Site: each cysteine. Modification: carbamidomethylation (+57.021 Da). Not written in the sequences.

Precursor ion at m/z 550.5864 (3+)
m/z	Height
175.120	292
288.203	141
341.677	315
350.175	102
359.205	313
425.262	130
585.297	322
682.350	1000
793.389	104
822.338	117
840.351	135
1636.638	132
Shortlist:
#1 AATNHEESQPCHLR 90%
Mods: only the fixed ones
Formula: C66H104N24O24S
Monoisotopic mass: 1648.7376 Da
Precursor error: -0.1 ppm
Matched intensity: 82%
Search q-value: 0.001
Species: Ruegeria pomeroyi
Matched peaks:
  175.12 y1+
  288.20 y2+
  341.68 y5++
  425.26 y3+
  585.30 y4+
  682.35 y5+
  793.39 y6-NH3+
  822.34 b8-H2O+
  840.35 b8+

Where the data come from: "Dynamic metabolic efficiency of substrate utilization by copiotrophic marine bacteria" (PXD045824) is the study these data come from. Species listed for the study: Alteromonas macleodii and Ruegeria pomeroyi DSS-3. Experimental condition: strain: DSS-3; material: cells; medium: acetate. Proteins were subjected to digestion with trypsin. For these measurements the instrument was Orbitrap Fusion.